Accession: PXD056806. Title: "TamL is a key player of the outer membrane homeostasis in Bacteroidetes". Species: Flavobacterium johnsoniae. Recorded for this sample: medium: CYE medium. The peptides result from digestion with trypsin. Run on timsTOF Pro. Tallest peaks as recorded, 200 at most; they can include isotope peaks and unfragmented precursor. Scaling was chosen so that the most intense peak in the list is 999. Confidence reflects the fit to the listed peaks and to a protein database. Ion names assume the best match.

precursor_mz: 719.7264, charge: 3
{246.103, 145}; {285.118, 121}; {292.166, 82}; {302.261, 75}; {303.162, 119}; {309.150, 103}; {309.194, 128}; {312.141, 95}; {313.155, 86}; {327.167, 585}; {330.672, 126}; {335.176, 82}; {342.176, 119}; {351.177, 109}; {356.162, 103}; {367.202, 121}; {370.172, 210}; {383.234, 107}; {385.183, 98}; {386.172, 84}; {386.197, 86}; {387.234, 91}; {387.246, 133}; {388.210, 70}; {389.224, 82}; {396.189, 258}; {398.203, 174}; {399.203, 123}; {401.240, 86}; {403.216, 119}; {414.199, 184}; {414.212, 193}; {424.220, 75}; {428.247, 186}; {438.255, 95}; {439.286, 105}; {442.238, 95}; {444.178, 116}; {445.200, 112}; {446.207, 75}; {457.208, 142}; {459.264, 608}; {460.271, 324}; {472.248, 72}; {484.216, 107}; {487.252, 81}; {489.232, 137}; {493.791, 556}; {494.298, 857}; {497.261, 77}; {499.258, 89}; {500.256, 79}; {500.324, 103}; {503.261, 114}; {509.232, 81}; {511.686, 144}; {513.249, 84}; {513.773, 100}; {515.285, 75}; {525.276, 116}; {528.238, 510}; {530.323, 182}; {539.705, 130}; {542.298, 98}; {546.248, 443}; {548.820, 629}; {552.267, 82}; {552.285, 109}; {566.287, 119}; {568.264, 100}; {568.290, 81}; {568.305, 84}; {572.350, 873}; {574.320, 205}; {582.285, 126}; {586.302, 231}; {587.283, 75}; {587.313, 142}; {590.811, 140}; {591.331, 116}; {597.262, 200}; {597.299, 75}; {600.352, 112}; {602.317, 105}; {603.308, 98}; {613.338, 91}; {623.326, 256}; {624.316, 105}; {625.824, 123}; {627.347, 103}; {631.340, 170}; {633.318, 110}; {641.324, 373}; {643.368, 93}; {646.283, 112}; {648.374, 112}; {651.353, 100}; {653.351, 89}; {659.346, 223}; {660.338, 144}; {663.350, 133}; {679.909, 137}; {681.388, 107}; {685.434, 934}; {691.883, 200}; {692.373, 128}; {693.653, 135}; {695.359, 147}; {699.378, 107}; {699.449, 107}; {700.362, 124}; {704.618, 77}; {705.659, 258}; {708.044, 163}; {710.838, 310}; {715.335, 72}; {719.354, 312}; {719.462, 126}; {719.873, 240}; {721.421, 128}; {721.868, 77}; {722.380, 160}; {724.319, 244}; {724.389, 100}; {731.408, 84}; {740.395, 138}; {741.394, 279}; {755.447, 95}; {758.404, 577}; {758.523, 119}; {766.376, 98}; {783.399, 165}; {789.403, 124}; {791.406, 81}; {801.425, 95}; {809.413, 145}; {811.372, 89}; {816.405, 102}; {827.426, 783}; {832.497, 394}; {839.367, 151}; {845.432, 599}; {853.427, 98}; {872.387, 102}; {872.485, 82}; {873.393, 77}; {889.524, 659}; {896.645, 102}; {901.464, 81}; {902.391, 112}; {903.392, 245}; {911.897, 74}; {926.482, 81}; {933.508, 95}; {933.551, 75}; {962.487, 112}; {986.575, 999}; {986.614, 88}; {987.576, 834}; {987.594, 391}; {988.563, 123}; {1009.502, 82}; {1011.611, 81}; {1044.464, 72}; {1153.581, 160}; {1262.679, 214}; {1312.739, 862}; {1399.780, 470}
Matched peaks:
  459.264 y4
  572.350 y5 +L
  685.434 y6 +L
  832.497 y7 +F
  889.524 y8 +G
  986.575 y9 +P
  493.791 y9(2+)
  1312.739 y12 +PTQ
  1399.780 y13 +S
  445.200 b6
  546.248 b7 +T
  659.346 b8 +I
  758.404 b9 +V
  845.432 b10 +S
  442.238 y4-NH3
  872.485 y8-NH3
  691.883 y13-NH3(2+)
  741.394 y14-NH3(2+)
  313.155 b4-H2O
  370.172 b5-H2O
  528.238 b7-H2O
  641.324 b8-H2O
  740.395 b9-H2O
  827.426 b10-H2O
  1153.581 b13-H2O
  631.340 a8
  327.167 int(PTQ)
  401.240 int(TIVS)
  414.199 int(SPTQ)
  424.220 int(PTQP)
  460.271 y4 isotope
  987.576 y9 isotope
Plausible peptides:
1) TAASGGTIVSPTQPGFLLGNLR	confident
Formula: C95H157N27O30
Precursor mass error: -0.7 ppm
Explained intensity: 43%
Cleavages seen: 11 of 21
Protein match: Hypothetical lipoprotein (Fjoh_1436, A5FJZ6)
Protein positions: 267-288
Protein's organism: Flavobacterium johnsoniae